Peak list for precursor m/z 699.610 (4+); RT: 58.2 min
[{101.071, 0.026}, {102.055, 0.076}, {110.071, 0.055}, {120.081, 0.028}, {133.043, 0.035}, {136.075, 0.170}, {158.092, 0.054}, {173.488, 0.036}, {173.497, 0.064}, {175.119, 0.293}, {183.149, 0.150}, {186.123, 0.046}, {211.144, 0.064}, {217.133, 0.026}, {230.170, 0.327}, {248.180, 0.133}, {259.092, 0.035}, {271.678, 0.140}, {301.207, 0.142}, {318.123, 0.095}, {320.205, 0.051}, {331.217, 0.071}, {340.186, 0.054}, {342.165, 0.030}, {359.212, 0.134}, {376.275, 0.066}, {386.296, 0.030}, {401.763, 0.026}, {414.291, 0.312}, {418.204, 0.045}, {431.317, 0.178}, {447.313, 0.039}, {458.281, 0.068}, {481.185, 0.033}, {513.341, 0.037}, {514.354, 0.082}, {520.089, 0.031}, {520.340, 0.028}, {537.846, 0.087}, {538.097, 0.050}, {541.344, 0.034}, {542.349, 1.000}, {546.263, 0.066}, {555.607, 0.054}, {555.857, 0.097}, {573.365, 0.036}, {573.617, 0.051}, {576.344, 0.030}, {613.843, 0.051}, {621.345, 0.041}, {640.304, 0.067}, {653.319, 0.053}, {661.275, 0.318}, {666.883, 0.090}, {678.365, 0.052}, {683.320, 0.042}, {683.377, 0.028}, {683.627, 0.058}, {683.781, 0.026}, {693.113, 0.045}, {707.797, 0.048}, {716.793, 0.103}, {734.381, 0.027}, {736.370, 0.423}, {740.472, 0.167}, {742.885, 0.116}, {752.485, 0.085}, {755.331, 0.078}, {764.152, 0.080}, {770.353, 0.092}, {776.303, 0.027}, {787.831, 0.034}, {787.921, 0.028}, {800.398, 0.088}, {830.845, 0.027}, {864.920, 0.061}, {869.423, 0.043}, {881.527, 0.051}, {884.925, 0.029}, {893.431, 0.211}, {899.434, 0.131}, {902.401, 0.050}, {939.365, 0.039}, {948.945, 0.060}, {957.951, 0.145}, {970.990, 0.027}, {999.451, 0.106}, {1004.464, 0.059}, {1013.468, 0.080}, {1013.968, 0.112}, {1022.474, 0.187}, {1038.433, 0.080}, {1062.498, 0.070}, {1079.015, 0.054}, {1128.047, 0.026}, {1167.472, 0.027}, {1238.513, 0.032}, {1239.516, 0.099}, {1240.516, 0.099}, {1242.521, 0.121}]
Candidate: [TMT6plex]-ALQPLEEGEDEEK[TMT6plex]VSHQAGDR, 99%
Modified residues: a TMT 6/10/11-plex tag on the N-terminus and a TMT 6/10/11-plex tag on K13 | Chemical formula: C112[13C]8H193N31[15N]2O43 | Cleavages seen: 18 of 20 | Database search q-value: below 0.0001 | Observed mass: 2794.411 Da
Fragment matches: 175.12 -> y1 | 418.20 -> y4 | 546.26 -> y5 | 683.32 -> y6 | 342.17 -> y6^2 | 770.35 -> y7 | 869.42 -> y8 | 613.84 -> y9^2 | 678.37 -> y10^2 | 742.89 -> y11^2 | 800.40 -> y12^2 | 864.92 -> y13^2 | 893.43 -> y14^2 | 957.95 -> y15^2 | 1022.47 -> y16^2 | 1079.02 -> y17^2 | 301.21 -> b1 | 414.29 -> b2 | 542.35 -> b3 | 752.49 -> b5 | 881.53 -> b6 | 158.09 -> y1-NH3 | 884.93 -> y14-NH3^2 | 948.95 -> y15-H2O^2 | 1013.47 -> y16-H2O^2 | 1013.97 -> y16-NH3^2 | 386.30 -> a2 | 514.35 -> a3 | 183.15 -> internal PL-CO | 211.14 -> internal PL | 259.09 -> internal EE | 340.19 -> internal PLE | 101.07 -> imm(Q) | 102.06 -> imm(E) | 110.07 -> imm(H) | 230.17 -> cleaved tag
Another precursor seems to contribute: [TMT6plex]-K[TMT6plex]QSPPK[TMT6plex]K[TMT6plex]PTPAAAAAEPFDNSTYR/5 at m/z 698.60, with 640.30 -> y5 | 755.33 -> y6 | 902.40 -> y7 | 999.45 -> y8

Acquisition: Organism of origin: Sus scrofa domesticus. Conditions of this sample: strain: Large White; material: myocardial tissue. Proteins were proteolysed with trypsin. The fragmentation method was HCD, and the measurements were made on Orbitrap Fusion.